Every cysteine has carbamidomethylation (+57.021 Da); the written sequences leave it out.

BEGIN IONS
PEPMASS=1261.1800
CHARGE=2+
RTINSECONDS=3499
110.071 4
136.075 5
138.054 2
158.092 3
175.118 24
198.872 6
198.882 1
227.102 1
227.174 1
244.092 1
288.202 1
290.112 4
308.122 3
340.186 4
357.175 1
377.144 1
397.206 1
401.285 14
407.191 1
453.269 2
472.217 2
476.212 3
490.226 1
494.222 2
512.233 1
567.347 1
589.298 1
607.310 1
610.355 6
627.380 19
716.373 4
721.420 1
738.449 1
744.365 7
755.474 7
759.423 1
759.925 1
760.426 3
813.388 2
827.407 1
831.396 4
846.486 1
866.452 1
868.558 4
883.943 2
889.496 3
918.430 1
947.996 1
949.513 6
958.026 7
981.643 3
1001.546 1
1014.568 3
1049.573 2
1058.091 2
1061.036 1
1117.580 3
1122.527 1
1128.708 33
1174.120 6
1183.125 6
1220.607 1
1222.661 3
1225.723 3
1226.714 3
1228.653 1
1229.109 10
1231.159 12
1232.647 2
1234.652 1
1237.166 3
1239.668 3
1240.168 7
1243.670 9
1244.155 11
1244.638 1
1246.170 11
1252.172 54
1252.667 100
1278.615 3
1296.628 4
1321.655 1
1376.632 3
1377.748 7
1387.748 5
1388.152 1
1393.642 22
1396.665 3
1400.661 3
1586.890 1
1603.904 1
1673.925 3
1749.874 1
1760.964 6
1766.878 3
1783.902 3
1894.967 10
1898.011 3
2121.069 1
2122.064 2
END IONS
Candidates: {"GSYVSIHSSGFRDFLLKPELLR": "confident, 99%"}
PTMs: none; Error: -1.4 ppm; Observed mass: 2520.345 Da; Residues the ladder does not order: G1-Y3, G10-F11, P18-E19
Annotation: 175.118 is y1, 288.202 is y2, 401.285 is y3, 627.380 is y5, 755.474 is y6, 868.558 is y7, 981.643 is y8, 1128.708 is y9, 889.496 is y15 2+, 958.026 is y16 2+, 1014.568 is y17 2+, 1058.091 is y18 2+, 308.122 is b3, 407.191 is b4, 494.222 is b5, 607.310 is b6, 744.365 is b7, 831.396 is b8, 918.430 is b9, 1122.527 is b11, 1278.615 is b12, 1393.642 is b13, 827.407 is b15 2+, 1766.878 is b16, 883.943 is b16 2+, 1894.967 is b17, 947.996 is b17 2+, 2121.069 is b19, 1061.036 is b19 2+, 1117.580 is b20 2+, 1174.120 is b21 2+, 158.092 is y1-NH3, 610.355 is y5-NH3, 738.449 is y6-NH3, 1225.723 is y10-H2O, 1226.714 is y10-NH3, 1586.890 is y13-NH3, 1673.925 is y14-NH3, 1760.964 is y15-NH3, 1898.011 is y16-NH3, 949.513 is y16-NH3 2+, 1049.573 is y18-NH3 2+, 290.112 is b3-H2O, 476.212 is b5-H2O, 589.298 is b6-H2O, 813.388 is b8-H2O, 716.373 is a7, 1252.172 is prec-H2O 2+, 1252.667 is prec-NH3 2+, 227.102 is internal-PE, 227.174 is internal-LL, 340.186 is internal-PEL, 453.269 is internal-PELL, 110.071 is imm. H, 136.075 is imm. Y, 2122.064 is b19 isotope

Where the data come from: The sample was taken from Homo sapiens. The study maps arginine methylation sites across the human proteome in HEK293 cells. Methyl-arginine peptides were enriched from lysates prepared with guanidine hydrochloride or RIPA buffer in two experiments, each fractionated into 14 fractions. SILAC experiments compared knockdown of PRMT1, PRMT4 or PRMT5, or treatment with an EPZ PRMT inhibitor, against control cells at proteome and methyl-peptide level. Sample details: strain: HEK293; material: cells; extract: total proteome; method: SILAC labelling; fraction: 12. Cleavage enzyme: trypsin. Method used for fragmentation: HCD.